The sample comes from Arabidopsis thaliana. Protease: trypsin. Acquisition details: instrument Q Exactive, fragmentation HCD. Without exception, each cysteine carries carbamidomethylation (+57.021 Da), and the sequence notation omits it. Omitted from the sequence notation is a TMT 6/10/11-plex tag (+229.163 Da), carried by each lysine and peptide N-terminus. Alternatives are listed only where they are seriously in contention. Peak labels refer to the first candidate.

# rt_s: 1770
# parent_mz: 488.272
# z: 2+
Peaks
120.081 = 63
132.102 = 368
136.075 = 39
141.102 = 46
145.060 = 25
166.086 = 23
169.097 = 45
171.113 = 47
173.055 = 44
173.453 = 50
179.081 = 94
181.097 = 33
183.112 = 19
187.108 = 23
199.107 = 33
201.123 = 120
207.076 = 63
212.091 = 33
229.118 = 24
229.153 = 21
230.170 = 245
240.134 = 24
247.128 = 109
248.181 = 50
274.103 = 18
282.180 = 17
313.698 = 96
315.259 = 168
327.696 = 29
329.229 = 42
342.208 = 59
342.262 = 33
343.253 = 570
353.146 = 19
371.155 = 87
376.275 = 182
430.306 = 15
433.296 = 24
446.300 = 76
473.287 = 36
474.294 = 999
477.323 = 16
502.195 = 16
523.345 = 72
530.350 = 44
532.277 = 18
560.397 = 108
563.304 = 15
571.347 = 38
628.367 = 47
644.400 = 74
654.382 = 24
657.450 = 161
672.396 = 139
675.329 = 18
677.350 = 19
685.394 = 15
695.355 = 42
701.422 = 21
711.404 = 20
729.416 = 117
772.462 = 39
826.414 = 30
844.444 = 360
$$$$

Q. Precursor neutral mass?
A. Result 974.529 Da; calc: (m/z − 1.00728) × 2.

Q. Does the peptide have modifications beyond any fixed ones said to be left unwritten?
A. Nope.

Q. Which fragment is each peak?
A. y1 +I 132.102 | y2 +D 247.128 | b1 +I 343.253 | b2 +M 474.294 | b3 +P 571.347 | b4 +T 672.396 | b5 +G 729.416 | b6 +D 844.444 | y2-H2O 229.118 | b4-H2O 654.382 | b5-H2O 711.404 | a1 315.259 | a2 446.300 | a4 644.400 | a5 701.422 | internal GD-CO 145.060 | internal PT-CO 171.113 | internal GD 173.055 | internal PT-H2O 181.097 | internal PT 199.107 | internal TGD 274.103 | internal PTGD 371.155 | intact tag 230.170

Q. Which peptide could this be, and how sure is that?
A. IMPTGDI, probability 0.99

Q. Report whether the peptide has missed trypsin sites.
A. The peptide contains none.

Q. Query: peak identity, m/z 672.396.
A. m/z 672.396 is identified as b4, representing the first 4 residues (IMPT), charge 1+.

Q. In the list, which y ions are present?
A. y1 and y2.

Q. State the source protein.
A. Ankyrin repeat domain-containing protein EMB506, chloroplastic (EMB506, Q9SQK3), residues 309 to 315 (not unique: other genes encoding it, 1).